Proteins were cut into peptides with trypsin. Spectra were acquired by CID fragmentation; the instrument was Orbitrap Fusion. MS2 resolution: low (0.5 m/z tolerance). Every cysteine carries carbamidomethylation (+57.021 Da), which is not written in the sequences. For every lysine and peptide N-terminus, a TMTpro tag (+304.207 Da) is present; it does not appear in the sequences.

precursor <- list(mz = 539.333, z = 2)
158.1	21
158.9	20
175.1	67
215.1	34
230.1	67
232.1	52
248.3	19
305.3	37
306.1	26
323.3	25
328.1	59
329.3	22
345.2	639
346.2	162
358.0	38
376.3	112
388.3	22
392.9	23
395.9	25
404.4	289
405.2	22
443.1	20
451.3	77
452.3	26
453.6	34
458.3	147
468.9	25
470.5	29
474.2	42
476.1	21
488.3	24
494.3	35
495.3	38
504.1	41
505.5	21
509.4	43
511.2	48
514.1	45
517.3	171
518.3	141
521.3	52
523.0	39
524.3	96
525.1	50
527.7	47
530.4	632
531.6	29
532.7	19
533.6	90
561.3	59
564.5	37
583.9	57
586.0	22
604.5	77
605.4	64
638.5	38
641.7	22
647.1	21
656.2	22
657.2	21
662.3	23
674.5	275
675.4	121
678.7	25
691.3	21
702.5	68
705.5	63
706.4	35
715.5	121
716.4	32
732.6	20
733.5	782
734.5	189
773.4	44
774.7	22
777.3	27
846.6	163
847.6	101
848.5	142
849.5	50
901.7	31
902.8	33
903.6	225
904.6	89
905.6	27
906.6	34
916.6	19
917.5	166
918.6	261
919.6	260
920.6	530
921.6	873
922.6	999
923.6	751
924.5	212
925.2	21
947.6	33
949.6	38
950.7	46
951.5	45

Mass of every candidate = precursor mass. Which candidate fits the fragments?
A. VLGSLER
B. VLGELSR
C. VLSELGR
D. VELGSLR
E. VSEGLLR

Best fit: C
Looking at matched b and y ions, we get 8 for A, 7 for B, 12 for C, 5 for D and 6 for E.

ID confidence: confident
Peak identities: 158.1: y1-NH3, 175.1: y1, 232.1: y2, 345.2: y3, 376.3: a1, 404.4: b1, 405.2: b1 13C, 517.3: b2, 530.4: prec-H2O 2+, 561.3: y5, 604.5: b3, 674.5: y6, 675.4: y6 13C, 715.5: b4-H2O, 716.4: b4-H2O 13C, 733.5: b4, 734.5: b4 13C, 846.6: b5, 847.6: b5 13C, 903.6: b6, 904.6: b6 13C